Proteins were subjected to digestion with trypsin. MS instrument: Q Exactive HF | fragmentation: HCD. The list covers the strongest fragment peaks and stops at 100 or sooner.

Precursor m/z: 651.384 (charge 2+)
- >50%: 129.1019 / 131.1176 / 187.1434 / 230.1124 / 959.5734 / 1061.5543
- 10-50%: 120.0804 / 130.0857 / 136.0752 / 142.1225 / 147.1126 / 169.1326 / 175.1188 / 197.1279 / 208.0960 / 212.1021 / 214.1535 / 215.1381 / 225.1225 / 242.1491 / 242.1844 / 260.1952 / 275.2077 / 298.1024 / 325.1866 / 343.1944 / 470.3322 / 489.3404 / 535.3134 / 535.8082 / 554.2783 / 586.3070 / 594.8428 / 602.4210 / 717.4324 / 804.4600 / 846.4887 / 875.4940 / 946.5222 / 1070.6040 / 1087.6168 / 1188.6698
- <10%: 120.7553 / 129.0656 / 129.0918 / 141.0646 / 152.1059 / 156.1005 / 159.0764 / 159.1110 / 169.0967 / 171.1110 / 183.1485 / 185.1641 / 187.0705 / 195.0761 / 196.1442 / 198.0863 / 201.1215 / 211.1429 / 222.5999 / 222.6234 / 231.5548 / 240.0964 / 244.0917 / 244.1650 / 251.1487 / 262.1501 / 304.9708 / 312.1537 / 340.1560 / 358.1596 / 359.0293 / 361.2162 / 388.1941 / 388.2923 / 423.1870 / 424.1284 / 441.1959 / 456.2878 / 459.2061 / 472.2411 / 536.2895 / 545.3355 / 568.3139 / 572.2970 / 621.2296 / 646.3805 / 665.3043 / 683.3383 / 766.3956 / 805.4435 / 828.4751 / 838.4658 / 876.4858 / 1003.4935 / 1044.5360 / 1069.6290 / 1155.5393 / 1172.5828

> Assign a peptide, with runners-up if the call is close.
ITQLEDLTLKK 0.99

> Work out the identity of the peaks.
* 147.11 = y1
* 275.21 = y2
* 388.29 = y3
* 489.34 = y4
* 602.42 = y5
* 846.49 = y7
* 959.57 = y8
* 1087.62 = y9
* 1188.67 = y10
* 594.84 = y10++
* 215.14 = b2
* 343.19 = b3
* 456.29 = b4
* 129.10 = y1-H2O
* 130.09 = y1-NH3
* 828.48 = y7-H2O
* 1069.63 = y9-H2O
* 1070.60 = y9-NH3
* 535.31 = y9-H2O++
* 535.81 = y9-NH3++
* 197.13 = b2-H2O
* 325.19 = b3-H2O
* 187.14 = a2
* 358.16 = int. LED
* 459.21 = int. EDLT
* 472.24 = int. TQLE